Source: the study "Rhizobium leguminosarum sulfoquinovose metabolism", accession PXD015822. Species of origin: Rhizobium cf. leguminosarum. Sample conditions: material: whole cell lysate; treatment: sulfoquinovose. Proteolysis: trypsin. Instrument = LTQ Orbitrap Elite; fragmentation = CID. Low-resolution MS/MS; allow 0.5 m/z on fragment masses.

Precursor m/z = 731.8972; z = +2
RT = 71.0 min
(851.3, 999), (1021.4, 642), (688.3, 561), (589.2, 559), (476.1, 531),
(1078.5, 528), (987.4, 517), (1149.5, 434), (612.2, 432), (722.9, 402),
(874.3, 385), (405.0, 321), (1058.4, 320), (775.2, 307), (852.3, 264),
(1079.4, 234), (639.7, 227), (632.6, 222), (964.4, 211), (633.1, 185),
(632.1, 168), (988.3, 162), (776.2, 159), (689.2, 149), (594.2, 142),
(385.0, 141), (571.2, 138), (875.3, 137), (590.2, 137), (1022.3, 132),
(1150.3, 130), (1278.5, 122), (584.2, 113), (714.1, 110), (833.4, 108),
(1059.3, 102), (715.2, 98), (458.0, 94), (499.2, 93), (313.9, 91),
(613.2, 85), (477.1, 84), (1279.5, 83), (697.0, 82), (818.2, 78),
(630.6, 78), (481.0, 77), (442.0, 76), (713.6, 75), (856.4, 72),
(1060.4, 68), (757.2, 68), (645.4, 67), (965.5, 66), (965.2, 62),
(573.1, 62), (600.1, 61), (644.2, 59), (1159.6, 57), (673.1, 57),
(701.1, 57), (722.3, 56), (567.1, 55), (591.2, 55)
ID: ALEAGGLYVIATER (very strong, 99%)
Chemical formula: C65H107N17O21; Precursor error: -2.0 ppm; Neutral mass: 1461.780 Da
What each peak is: 405.0 y3 +TER, 476.1 y4 +A, 589.2 y5 +I, 688.3 y6 +V, 851.3 y7 +Y, 964.4 y8 +L, 1021.4 y9 +G, 1078.5 y10 +G, 1149.5 y11 +A, 1278.5 y12 +E, 639.7 y12^2, 313.9 b3 +ALE, 385.0 b4 +A, 442.0 b5 +G, 499.2 b6 +G, 612.2 b7 +L, 775.2 b8 +Y, 874.3 b9 +V, 987.4 b10 +I, 1058.4 b11 +A, 1159.6 b12 +T, 458.0 y4-H2O, 571.2 y5-H2O, 833.4 y7-H2O, 481.0 b6-H2O, 594.2 b7-H2O, 757.2 b8-H2O, 856.4 b9-H2O, 584.2 a7, 722.9 prec-H2O^2, 477.1 y4 13C, 590.2 y5 13C, 613.2 b7 13C, 689.2 y6 13C, 776.2 b8 13C, 852.3 y7 13C, 875.3 b9 13C, 965.2 y8 13C, 988.3 b10 13C, 1022.3 y9 13C, 1059.3 b11 13C, 1079.4 y10 13C, 1150.3 y11 13C, 1279.5 y12 13C